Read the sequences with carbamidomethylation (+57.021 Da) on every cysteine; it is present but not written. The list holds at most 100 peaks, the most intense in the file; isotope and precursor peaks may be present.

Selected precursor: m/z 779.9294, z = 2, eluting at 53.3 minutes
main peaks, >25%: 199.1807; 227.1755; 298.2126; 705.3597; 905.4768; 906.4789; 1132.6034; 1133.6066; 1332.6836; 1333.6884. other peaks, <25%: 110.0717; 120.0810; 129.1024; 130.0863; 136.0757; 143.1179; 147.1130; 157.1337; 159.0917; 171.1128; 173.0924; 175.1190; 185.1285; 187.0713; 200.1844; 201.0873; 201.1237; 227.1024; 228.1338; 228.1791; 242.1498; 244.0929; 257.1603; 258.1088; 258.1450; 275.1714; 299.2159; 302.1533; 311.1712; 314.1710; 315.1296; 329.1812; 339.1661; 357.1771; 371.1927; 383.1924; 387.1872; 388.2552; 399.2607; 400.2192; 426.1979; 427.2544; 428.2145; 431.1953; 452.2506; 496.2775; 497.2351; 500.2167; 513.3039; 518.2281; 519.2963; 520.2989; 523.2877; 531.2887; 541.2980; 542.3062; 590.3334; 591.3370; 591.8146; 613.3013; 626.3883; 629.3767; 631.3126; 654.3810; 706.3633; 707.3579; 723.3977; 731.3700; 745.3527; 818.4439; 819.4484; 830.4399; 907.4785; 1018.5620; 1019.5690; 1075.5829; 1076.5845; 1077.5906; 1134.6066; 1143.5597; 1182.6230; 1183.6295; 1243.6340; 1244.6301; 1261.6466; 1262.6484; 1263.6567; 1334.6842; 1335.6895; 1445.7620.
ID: ILAEGGISIDAMLQK - 0.99
Modifications: none; Elemental formula: C68H119N17O22S; Precursor mass error: +0.4 ppm; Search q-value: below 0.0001; Protein: Homoserine dehydrogenase (thrA, Q0K9F8); Protein positions: 373-387; Species: Cupriavidus necator; Precursor neutral mass: 1557.844 Da
Matched peaks: a2 at 199.18, b2 at 227.18, y8 at 905.48, y11 at 1132.60, y13 at 1332.68, y13 M+1 at 1333.69, y8 M+1 at 906.48, y11 M+1 at 1133.61, b3 at 298.21, y6 at 705.36, y5 at 590.33, y12 at 1261.65, y10 at 1075.58, internal AE at 201.09, y12 M+1 at 1262.65, y3 at 388.26, y7 at 818.44, y4 at 519.30, y2 at 275.17, b2 M+1 at 228.18, y13 M+2 at 1334.68, internal AEGG at 315.13, internal LA at 185.13, a2 M+1 at 200.18, y9 at 1018.56, b6 at 541.30, internal LAE at 314.17, y10 M+1 at 1076.58, y2-NH3 at 258.15, y11 M+2 at 1134.61, internal AEG at 258.11, internal AE-CO at 173.09, internal EGG at 244.09, y8 M+2 at 907.48, internal LA-CO at 157.13, a6 at 513.30, y1 at 147.11, y6 M+1 at 706.36, b6 M+1 at 542.31, b4 at 427.25, y12-H2O at 1243.63, y12 M+2 at 1263.66, y9 M+1 at 1019.57, y5 M+1 at 591.34, y1-H2O at 129.10, y7 M+1 at 819.45, a4 at 399.26, b3 M+1 at 299.22, a7 at 626.39, internal LAEG at 371.19, internal LQ at 242.15, y1-NH3 at 130.09, internal EGGI at 357.18, internal GGI at 228.13, y2-H2O at 257.16, internal GI-CO at 143.12, y12-H2O M+1 at 1244.63, y10 M+2 at 1077.59, internal IS at 201.12, internal IDAM at 431.20, y4 M+1 at 520.30, internal EG at 187.07, internal SIDA at 387.19, b7 at 654.38, b6-H2O at 523.29, internal GI at 171.11, y14 at 1445.76, y13 M+3 at 1335.69

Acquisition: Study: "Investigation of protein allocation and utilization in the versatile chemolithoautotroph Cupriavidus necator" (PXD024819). The sample was taken from Cupriavidus necator H16. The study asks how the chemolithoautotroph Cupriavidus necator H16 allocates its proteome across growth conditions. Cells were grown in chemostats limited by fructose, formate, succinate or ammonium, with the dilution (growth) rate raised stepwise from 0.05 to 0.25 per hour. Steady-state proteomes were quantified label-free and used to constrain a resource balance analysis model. Experimental condition: strain: H16 (DSM 428); genome: GCA_000009285.2; material: whole cells; setting: chemostat steady state; medium: minimal medium, ammonium limitation (fructose carbon source); dilution rate: 0.20 per hour. Enzymatic digestion was performed using trypsin. The measurements used Q Exactive HF as the mass spectrometer and HCD for fragmentation.